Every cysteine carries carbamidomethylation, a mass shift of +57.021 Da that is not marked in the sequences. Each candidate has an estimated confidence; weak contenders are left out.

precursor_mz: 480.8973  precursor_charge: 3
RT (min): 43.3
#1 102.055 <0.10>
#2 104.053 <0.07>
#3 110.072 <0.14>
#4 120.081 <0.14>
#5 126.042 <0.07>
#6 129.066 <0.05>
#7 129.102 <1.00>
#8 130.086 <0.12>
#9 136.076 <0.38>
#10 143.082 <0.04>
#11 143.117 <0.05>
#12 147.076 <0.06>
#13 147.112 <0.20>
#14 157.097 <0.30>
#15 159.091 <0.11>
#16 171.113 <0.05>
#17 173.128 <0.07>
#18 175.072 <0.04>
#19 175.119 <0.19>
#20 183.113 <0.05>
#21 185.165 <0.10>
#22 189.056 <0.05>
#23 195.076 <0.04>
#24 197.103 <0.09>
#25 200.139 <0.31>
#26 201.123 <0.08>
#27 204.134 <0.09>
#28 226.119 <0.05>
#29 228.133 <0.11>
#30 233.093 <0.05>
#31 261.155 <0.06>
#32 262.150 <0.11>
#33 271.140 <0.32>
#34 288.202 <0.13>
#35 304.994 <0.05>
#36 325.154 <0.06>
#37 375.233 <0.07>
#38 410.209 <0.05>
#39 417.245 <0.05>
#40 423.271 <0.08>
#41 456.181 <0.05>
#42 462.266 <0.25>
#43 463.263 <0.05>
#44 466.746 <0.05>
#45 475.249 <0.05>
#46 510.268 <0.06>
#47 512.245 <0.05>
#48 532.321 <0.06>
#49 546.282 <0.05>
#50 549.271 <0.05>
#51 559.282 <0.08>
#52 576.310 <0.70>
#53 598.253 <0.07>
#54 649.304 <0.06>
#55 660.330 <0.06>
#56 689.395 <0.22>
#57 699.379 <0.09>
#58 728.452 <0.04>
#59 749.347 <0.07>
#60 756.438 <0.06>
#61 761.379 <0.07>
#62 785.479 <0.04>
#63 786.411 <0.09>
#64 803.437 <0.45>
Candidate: EEYSLAVHSYSR (0.99)
PTMs: none
Formula: C63H93N17O22
Explained intensity: 16%
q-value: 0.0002
Marked peaks:
#1 102.055 <0.10> (a1)
#2 104.053 <0.07> (unknown)
#3 110.072 <0.14> (immonium H)
#4 120.081 <0.14> (unknown)
#5 126.042 <0.07> (unknown)
#6 129.066 <0.05> (unknown)
#7 129.102 <1.00> (unknown)
#8 130.086 <0.12> (unknown)
#9 136.076 <0.38> (immonium Y)
#10 143.082 <0.04> (unknown)
#11 143.117 <0.05> (unknown)
#12 147.076 <0.06> (unknown)
#13 147.112 <0.20> (unknown)
#14 157.097 <0.30> (unknown)
#15 159.091 <0.11> (unknown)
#16 171.113 <0.05> (unknown)
#17 173.128 <0.07> (unknown)
#18 175.072 <0.04> (unknown)
#19 175.119 <0.19> (y1)
#20 183.113 <0.05> (unknown)
#21 185.165 <0.10> (unknown)
#22 189.056 <0.05> (unknown)
#23 195.076 <0.04> (unknown)
#24 197.103 <0.09> (unknown)
#25 200.139 <0.31> (unknown)
#26 201.123 <0.08> (unknown)
#27 204.134 <0.09> (unknown)
#28 226.119 <0.05> (unknown)
#29 228.133 <0.11> (unknown)
#30 233.093 <0.05> (unknown)
#31 261.155 <0.06> (unknown)
#32 262.150 <0.11> (y2)
#33 271.140 <0.32> (unknown)
#34 288.202 <0.13> (unknown)
#35 304.994 <0.05> (unknown)
#36 325.154 <0.06> (y5^2)
#37 375.233 <0.07> (unknown)
#38 410.209 <0.05> (y7^2)
#39 417.245 <0.05> (unknown)
#40 423.271 <0.08> (unknown)
#41 456.181 <0.05> (unknown)
#42 462.266 <0.25> (unknown)
#43 463.263 <0.05> (unknown)
#44 466.746 <0.05> (y8^2)
#45 475.249 <0.05> (unknown)
#46 510.268 <0.06> (y9^2)
#47 512.245 <0.05> (y4)
#48 532.321 <0.06> (unknown)
#49 546.282 <0.05> (unknown)
#50 549.271 <0.05> (unknown)
#51 559.282 <0.08> (unknown)
#52 576.310 <0.70> (unknown)
#53 598.253 <0.07> (unknown)
#54 649.304 <0.06> (y5)
#55 660.330 <0.06> (unknown)
#56 689.395 <0.22> (unknown)
#57 699.379 <0.09> (unknown)
#58 728.452 <0.04> (unknown)
#59 749.347 <0.07> (unknown)
#60 756.438 <0.06> (unknown)
#61 761.379 <0.07> (unknown)
#62 785.479 <0.04> (unknown)
#63 786.411 <0.09> (unknown)
#64 803.437 <0.45> (unknown)

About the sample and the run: Cleaved with trypsin. Fragmentation by HCD; spectra measured on Q Exactive HF-X.